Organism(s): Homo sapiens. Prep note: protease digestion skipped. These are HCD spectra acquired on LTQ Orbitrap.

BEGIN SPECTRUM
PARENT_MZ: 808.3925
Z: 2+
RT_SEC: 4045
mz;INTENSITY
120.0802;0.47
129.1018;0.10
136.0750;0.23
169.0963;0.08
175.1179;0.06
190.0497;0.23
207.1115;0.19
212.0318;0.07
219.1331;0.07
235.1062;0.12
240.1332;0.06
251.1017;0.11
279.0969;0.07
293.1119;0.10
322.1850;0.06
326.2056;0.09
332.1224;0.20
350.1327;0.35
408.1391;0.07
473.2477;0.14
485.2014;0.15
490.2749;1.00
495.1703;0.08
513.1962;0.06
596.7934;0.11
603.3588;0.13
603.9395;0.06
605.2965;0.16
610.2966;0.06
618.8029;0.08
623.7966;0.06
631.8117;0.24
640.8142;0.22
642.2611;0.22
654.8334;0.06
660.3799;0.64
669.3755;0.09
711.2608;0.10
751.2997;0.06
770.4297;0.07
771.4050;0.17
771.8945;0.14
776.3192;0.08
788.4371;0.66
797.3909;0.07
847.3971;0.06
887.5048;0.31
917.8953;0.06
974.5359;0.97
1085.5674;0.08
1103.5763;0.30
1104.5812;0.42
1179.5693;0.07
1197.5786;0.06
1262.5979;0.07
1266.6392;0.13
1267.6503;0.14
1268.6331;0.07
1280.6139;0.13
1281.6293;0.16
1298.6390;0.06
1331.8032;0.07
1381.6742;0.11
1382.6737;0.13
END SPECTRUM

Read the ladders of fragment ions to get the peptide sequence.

Neutral mass 1614.770 Da (precursor m/z 808.3925, 2+).

The y series is read from the C-terminus and starts from water plus a proton (19.018):
y1 175.1179: +156.1001 = R
y2 322.1850: +147.0671 = F
y4 490.2749: +168.0899 = a gap that may be A + P (this step gives no order)
y5 603.3588: +113.0839 = L/I
y6 660.3799: +57.0211 = G
y7 788.4371: +128.0572 = Q
y8 887.5048: +99.0677 = V
y9 974.5359: +87.0311 = S
y10 1103.5763: +129.0404 = E
y11 1266.6392: +163.0629 = Y
y12 1381.6742: +115.0350 = D
What remains between the final y ion and the whole peptide (MH+)? 234.10 = a gap that may be A + Y, or F + S, or H + P (this step gives no order)

b series read N-terminus first; origin at a proton (1.007):
b2 235.1062: +234.0989 = a gap that may be A + Y, or F + S, or H + P (this step gives no order)
b3 350.1327: +115.0265 = D
b4 513.1962: +163.0635 = Y

Sequence with mass gaps: <234.0989>DYESVQGL<168.0899>FR. I and L are not distinguished.

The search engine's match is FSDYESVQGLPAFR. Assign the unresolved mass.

- FS: calculated 234.100, observed 234.0989
- PA: calculated 168.090, observed 168.0899
The peptide's calculated mass is 1614.768 Da.

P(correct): 99%
Ion assignments: 175.1179 y1 | 322.1850 y2 | 490.2749 y4 | 603.3588 y5 | 660.3799 y6 | 788.4371 y7 | 887.5048 y8 | 974.5359 y9 | 1103.5763 y10 | 1266.6392 y11 | 1381.6742 y12 | 235.1062 b2 | 350.1327 b3 | 513.1962 b4 | 473.2477 y4-NH3 | 771.4050 y7-NH3 | 1085.5674 y10-H2O | 332.1224 b3-H2O | 711.2608 b6-H2O | 207.1115 a2 | 485.2014 a4 | 169.0963 int PA | 251.1017 int DY-CO | 279.0969 int DY | 293.1119 int YE | 408.1391 int DYE | 495.1703 int SDYE | 120.0802 Imm-F | 136.0750 Imm-Y | 1104.5812 y10 13C | 1267.6503 y11 13C | 1268.6331 y11 13C2 | 1382.6737 y12 13C